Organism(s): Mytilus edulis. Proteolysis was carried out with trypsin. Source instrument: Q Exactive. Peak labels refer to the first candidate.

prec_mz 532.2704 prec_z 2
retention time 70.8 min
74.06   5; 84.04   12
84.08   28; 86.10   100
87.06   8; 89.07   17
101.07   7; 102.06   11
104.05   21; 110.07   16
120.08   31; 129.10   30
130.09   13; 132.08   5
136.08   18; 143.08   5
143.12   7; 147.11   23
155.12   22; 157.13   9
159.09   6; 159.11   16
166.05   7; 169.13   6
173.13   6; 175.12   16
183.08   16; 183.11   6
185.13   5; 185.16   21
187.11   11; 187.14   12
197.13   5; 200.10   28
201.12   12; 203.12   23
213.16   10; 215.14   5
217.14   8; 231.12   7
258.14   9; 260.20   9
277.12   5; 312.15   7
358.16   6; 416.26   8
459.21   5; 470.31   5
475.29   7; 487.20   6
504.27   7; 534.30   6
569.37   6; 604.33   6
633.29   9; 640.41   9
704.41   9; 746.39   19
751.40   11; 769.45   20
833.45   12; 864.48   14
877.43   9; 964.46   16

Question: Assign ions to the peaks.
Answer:
| m/z | ion |
|---|---|
| 84.04 | immonium E-H2O |
| 84.08 | immonium K-NH3 |
| 86.10 | immonium L/I |
| 102.06 | immonium E |
| 104.05 | immonium M |
| 129.10 | y1-H2O |
| 130.09 | y1-NH3 |
| 147.11 | y1 |
| 159.11 | a2 |
| 187.11 | b2 |
| 260.20 | y2 |
| 358.16 | int LED |
| 487.20 | int LEDE |
| 504.27 | y4 |
| 746.39 | y6 |
| 877.43 | y7 |
| 964.46 | y8 |

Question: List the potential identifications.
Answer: VSMLEDEIK (0.99)
Another precursor seems to contribute: AQLFESLQK, charge 2, m/z 532.29; its peaks: b2 200.10, y4 475.29, y5 604.33, y6 751.40, y7 864.48